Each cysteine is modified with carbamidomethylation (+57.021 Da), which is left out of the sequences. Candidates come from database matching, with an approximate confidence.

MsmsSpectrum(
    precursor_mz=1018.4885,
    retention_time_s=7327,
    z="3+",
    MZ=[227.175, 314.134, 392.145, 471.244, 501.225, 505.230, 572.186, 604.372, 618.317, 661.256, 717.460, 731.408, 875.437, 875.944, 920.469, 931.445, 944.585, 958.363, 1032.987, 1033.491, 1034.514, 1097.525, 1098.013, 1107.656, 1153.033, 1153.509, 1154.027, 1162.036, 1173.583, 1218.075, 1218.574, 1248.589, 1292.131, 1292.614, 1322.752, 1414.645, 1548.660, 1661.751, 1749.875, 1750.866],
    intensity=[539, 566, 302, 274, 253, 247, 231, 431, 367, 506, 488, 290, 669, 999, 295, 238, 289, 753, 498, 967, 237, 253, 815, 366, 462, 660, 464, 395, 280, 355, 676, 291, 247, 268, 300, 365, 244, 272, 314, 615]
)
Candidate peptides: {"LLEDFLQ(deam)EGEEPDEDDAYQVLSTLKR": 0.50, "LLEDFLQEGEEPDEDDAYQVLSTLKR at M+1": 0.35}
Either deamidation, or the instrument picked a heavier isotope.
Observed mass: 3052.444 Da
Peaks accounted for, taking the likeliest candidate:
y5 604.372
y6 717.460
y8 944.585
y9 1107.656
y15 1749.875
y15^2 875.437
y18^2 1032.987
y19^2 1097.525
y20^2 1162.036
y21^2 1218.574
y22^2 1292.131
b2 227.175
b4 471.244
b5 618.317
b6 731.408
y16-17^2 931.445
y20-18^2 1153.033
y20-17^2 1153.509
int EDF 392.145
int LEDF 505.230
int PDEDD 572.186
y15^2 13C 875.944
y18^2 13C 1033.491
y15 13C 1750.866

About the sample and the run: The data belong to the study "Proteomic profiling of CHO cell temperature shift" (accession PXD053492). Source species: Cricetulus griseus. Conditions of this sample: strain: CHO-K1 (monoclonal antibody producing); material: cells; medium: SFM-II; treatment: 37 °C (no shift). Cleavage enzyme: trypsin. Precursors were fragmented using HCD; instrument: Orbitrap Eclipse.